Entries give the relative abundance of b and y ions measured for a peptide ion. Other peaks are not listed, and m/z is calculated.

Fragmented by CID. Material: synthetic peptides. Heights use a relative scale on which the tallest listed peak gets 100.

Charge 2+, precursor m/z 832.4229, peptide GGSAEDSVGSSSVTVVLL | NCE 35
245.186(15) y2
273.119(3) b4
344.254(19) y3
402.162(15) b5
443.323(5) y4
517.189(10) b6
544.370(27) y5
604.221(31) b7
643.439(12) y6
703.289(61) b8
730.471(30) y7
760.311(26) b9
817.503(53) y8
847.343(16) b10
904.535(17) y9
934.375(23) b11
961.556(48) y10
1021.407(14) b12
1060.625(25) y11
1120.475(45) b13
1147.657(11) y12
1221.523(7) b14
1262.684(46) y13
1320.591(79) b15
1391.726(4) y14
1419.660(100) b16
1532.744(4) b17
1549.796(1) y16

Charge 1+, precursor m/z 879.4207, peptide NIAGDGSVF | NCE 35
265.155(1) y2
299.171(3) b3
352.187(2) y3
356.193(1) b4
409.208(1) y4
471.220(15) b5
524.235(7) y5
528.241(7) b6
581.257(24) y6
615.273(29) b7
652.294(42) y7
714.342(100) b8
765.378(3) y8

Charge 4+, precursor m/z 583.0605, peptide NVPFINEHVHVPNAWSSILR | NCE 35
175.119(2) y1
201.147(1) y3^2
214.119(100) b2
288.179(12) y5^2
288.203(12) y2
311.171(1) b3
381.219(8) y6^2
396.537(1) b10^3
401.287(7) y3
427.235(1) y11^3
429.560(1) b11^3
473.759(1) y8^2
476.238(1) b8^2
488.319(23) y4
499.925(1) b13^3
505.944(6) y13^3
522.285(21) y9^2
525.772(56) b9^2
571.324(13) b5
575.351(83) y5
594.301(1) b10^2
614.641(14) b16^3
624.667(2) y16^3
640.349(3) y11^2
643.652(7) b17^3
643.836(7) b11^2
673.690(13) y17^3
681.346(2) b18^3
692.362(1) b12^2
758.413(6) y13^2
761.430(6) y6
784.902(45) b14^2
822.934(1) y14^2
832.468(3) y7
877.942(13) b15^2
879.955(4) y15^2
921.458(1) b16^2
936.497(1) y16^2
951.468(1) b8
1043.563(4) y9
1142.632(1) y10
1378.759(1) y12

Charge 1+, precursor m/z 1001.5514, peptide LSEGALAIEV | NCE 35
330.166(1) b3
360.213(1) y3
387.187(1) b4
431.250(1) y4
458.225(9) b5
544.334(5) y5
571.309(12) b6
615.371(2) y6
642.346(33) b7
672.393(2) y7
755.430(65) b8
801.435(5) y8
884.472(100) b9
888.467(4) y9

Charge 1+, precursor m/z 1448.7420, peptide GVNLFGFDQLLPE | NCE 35
471.281(1) y4
531.293(1) b5
588.314(2) b6
599.340(2) y5
714.367(1) y6
735.382(1) b7
850.409(2) b8
861.435(1) y7
918.457(3) y8
978.468(4) b9
1065.525(2) y9
1091.552(22) b10
1178.609(1) y10
1204.636(100) b11
1292.652(1) y11
1301.689(27) b12
1391.721(1) y12

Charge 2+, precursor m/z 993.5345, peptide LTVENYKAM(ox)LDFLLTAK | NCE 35
314.207(1) b3
319.198(13) y3
432.282(14) y4
443.250(5) b4
460.248(2) b8^2
533.766(1) b9^2
534.294(2) y9^2
545.366(13) y5
557.293(5) b5
590.308(6) b10^2
633.860(6) y11^2
647.821(3) b11^2
692.434(72) y6
715.392(9) y12^2
720.356(18) b6
721.355(14) b12^2
772.413(39) y13^2
777.897(11) b13^2
807.461(30) y7
834.439(6) b14^2
836.934(27) y14^2
848.451(17) b7
884.963(9) b15^2
886.469(43) y15^2
919.488(27) b8
920.482(41) b16^2
920.545(41) y8
936.992(14) y16^2
1066.524(14) b9
1067.581(34) y9
1138.618(100) y10
1179.608(16) b10
1266.713(60) y11
1294.635(57) b11
1429.776(27) y12
1441.703(8) b12
1543.819(17) y13
1554.787(18) b13
1667.871(25) b14
1672.861(7) y14
1768.919(7) b15
1771.930(3) y15
1839.956(6) b16